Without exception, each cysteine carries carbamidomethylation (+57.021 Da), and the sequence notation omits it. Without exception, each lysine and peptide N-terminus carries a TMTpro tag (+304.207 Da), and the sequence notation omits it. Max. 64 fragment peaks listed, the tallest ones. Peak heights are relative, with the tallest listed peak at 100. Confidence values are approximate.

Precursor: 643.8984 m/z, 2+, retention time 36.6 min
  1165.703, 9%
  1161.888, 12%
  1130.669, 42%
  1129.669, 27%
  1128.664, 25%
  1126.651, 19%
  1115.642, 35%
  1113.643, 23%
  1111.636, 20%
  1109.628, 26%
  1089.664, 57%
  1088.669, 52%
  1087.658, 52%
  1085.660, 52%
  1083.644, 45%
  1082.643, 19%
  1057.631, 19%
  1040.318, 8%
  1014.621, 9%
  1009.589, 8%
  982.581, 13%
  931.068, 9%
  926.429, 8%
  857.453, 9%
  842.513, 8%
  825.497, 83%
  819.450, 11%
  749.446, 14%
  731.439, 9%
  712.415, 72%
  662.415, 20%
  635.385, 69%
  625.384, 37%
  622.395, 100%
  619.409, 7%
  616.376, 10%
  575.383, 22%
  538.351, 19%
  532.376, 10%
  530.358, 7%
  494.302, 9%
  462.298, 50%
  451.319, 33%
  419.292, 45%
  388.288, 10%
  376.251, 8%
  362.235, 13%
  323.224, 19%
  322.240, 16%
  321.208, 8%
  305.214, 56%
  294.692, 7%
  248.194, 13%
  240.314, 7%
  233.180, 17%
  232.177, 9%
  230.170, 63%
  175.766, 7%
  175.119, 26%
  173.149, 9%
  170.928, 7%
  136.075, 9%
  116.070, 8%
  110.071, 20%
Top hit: unknown
Precursor neutral mass: 1285.782 Da

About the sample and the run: The sample was taken from Homo sapiens. The peptides come from proteins digested with trypsin. Tandem mass spectra were obtained on Orbitrap Exploris 480 by means of HCD fragmentation.